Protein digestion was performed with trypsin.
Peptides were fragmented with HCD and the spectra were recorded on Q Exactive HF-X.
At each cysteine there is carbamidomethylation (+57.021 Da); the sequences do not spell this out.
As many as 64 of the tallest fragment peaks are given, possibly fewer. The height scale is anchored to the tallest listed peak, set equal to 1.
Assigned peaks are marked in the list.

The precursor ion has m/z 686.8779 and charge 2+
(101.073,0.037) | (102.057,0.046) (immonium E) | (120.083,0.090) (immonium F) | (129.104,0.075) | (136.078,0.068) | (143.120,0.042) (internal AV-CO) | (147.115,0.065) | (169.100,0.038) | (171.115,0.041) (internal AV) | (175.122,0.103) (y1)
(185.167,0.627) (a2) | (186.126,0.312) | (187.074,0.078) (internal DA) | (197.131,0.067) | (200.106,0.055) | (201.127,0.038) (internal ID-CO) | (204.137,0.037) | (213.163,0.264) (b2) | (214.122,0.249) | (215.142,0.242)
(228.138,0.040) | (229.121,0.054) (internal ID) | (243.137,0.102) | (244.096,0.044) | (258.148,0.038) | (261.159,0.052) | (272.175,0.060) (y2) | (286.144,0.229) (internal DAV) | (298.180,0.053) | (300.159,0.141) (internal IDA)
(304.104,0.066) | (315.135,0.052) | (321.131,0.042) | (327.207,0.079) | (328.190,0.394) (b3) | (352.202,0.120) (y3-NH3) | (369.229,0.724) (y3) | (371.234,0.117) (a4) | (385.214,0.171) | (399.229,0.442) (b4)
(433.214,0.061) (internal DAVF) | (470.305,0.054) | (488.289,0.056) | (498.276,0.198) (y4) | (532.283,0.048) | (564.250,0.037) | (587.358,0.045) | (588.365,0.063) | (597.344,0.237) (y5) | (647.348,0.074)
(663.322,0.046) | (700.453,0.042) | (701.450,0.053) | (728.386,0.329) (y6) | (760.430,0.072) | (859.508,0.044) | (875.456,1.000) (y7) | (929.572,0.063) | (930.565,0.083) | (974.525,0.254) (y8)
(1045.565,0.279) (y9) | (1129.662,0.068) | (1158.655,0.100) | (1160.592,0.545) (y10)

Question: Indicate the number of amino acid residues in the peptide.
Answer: It contains 12 residues.

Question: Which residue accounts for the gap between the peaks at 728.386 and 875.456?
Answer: The step is 147.070; phenylalanine (F) has residue mass 147.068 and matches it.

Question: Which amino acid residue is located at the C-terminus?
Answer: Arginine (R).

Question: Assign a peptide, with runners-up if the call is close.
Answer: VIDAVFMVEPPR
Certainty: firm, 99%